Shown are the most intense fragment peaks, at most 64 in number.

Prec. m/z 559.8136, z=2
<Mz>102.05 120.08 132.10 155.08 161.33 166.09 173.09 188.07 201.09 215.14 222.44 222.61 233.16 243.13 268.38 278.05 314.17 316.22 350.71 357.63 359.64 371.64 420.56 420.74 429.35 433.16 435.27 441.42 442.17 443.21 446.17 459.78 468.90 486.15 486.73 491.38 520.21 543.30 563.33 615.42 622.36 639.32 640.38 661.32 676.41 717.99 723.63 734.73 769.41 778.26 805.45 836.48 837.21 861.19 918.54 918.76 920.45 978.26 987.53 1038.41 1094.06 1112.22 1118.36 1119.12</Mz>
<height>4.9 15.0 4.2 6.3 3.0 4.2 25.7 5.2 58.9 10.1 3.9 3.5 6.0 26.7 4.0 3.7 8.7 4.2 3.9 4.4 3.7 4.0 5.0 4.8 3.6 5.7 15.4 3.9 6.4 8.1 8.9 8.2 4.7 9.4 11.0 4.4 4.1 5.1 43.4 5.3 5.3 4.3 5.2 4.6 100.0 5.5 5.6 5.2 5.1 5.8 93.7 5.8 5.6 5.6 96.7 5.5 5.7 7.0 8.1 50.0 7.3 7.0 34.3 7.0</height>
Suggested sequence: AELELQRFL (confident)
Mods: none
Formula: C51H83N13O15
Error: -0.5 ppm
Matched intensity: 62%
Backbone bonds with an ion: 7 of 8
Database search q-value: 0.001
Neutral mass: 1117.613 Da
Residues whose order the peaks leave open: A1-E2
Ion assignments: 132.10 y1+ +L | 435.27 y3+ +RF | 563.33 y4+ +Q | 676.41 y5+ +L | 805.45 y6+ +E | 918.54 y7+ +L | 459.78 y7++ | 201.09 b2+ +AE | 314.17 b3+ +L | 443.21 b4+ +E | 420.74 b7++ +LQR | 987.53 b8+ +F | 173.09 a2+ | 215.14 internal EL-CO | 243.13 internal EL | 102.05 imm(E) | 120.08 imm(F)

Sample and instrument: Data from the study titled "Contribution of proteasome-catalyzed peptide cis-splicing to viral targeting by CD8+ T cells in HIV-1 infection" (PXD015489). Derived from Homo sapiens. Experimental condition: strain: C8166; material: T cell line cells; treatment: HIV-1 IIIB infection; extract: HLA class I-bound peptides (W6/32 immunoprecipitation). Sample preparation did not include digestion with a protease. Run on Orbitrap Fusion Lumos.